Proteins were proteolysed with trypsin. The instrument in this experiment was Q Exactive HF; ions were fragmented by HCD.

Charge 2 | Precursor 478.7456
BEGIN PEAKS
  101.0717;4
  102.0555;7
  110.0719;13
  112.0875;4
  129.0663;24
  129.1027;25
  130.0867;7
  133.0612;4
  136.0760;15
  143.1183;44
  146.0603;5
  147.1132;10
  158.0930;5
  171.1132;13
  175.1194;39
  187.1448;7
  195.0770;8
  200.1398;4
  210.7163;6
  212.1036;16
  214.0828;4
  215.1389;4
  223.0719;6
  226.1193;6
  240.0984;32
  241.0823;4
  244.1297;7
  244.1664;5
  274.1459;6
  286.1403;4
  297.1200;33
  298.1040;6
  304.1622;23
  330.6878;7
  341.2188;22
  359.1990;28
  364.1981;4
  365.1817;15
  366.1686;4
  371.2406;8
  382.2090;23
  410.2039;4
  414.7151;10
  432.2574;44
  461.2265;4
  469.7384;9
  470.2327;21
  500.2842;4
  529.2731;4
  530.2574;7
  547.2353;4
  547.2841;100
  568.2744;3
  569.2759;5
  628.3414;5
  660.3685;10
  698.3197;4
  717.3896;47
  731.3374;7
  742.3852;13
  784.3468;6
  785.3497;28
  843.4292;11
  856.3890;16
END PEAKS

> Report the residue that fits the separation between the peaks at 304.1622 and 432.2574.
They sit 128.0952 apart, and that matches lysine (K) (residue mass 128.0950).

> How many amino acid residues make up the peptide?
Peptide length = 8 residues.

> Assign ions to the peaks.
101.0717 = immonium Q, 102.0555 = immonium E, 112.0875 = immonium R-NH3, 143.1183 = GI-CO internal, 158.0930 = y_1-NH3, 171.1132 = GI internal, 175.1194 = y_1, 212.1036 = a_2, 223.0719 = b_2-NH3, 240.0984 = b_2, 244.1297 = DK internal, 274.1459 = y_4^2+, 286.1403 = GID internal, 297.1200 = b_3, 304.1622 = y_2, 330.6878 = y_5^2+, 359.1990 = y_6^2+, 382.2090 = a_4, 410.2039 = b_4, 414.7151 = y_7-NH3^2+, 432.2574 = y_3, 469.7384 = parent-H2O^2+, 470.2327 = parent-NH3^2+, 529.2731 = y_4-H2O, 530.2574 = y_4-NH3, 547.2841 = y_4, 660.3685 = y_5, 717.3896 = y_6

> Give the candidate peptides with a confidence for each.
[Gln->pyro-Glu]-QQGIDKER (confident)
Likely also present: ITNQEPVR, charge 2, m/z 478.76; its peaks: 215.1389 = b_2, 371.2406 = y_3, 500.2842 = y_4, 628.3414 = y_5, 742.3852 = y_6, 843.4292 = y_7